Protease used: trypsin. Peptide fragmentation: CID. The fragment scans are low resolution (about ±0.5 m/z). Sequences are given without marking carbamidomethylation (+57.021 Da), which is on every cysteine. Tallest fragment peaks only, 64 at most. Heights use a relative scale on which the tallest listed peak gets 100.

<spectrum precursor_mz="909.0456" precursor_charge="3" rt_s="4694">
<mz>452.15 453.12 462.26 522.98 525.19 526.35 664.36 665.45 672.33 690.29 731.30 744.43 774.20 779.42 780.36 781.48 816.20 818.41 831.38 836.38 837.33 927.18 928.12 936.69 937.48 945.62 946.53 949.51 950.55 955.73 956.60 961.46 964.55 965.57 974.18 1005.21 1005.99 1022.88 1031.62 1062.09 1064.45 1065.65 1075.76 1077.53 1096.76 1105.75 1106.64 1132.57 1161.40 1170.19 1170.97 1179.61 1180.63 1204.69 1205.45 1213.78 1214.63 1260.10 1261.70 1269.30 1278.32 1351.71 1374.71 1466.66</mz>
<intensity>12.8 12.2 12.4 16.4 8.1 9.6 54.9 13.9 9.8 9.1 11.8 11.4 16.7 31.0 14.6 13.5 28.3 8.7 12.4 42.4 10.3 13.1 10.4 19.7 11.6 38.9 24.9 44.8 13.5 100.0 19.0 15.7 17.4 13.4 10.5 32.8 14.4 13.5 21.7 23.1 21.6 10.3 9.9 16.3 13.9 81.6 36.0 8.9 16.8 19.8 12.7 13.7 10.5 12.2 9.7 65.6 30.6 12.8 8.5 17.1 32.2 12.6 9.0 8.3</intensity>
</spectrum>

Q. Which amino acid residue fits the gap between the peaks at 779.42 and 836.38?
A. The gap comes to 56.96. The residue that fits is glycine (G), residue mass 57.02.

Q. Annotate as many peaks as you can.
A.
| m/z | ion |
|---|---|
| 462.26 | y4 |
| 664.36 | y6 |
| 779.42 | y7 |
| 836.38 | y8 |
| 949.51 | y9 |
| 1064.45 | y10 |
| 1179.61 | y11 |
| 1351.71 | y13 |
| 1466.66 | y14 |
| 927.18 | y17++ |
| 955.73 | y18++ |
| 1005.21 | y19++ |
| 1062.09 | y20++ |
| 1105.75 | y21++ |
| 1170.19 | y22++ |
| 1213.78 | y23++ |
| 1278.32 | y24++ |
| 1374.71 | b13 |
| 831.38 | b16++ |
| 945.62 | b18++ |
| 974.18 | b19++ |
| 1031.62 | b20++ |
| 1132.57 | b22++ |
| 818.41 | y8-H2O |
| 1204.69 | y23-H2O++ |
| 665.45 | y6 iso1 |
| 780.36 | y7 iso1 |
| 837.33 | y8 iso1 |
| 950.55 | y9 iso1 |
| 1180.63 | y11 iso1 |

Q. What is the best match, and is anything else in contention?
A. GLESESNVGRDDDGDDDLGDSDDTVK
How sure: very strong, 99%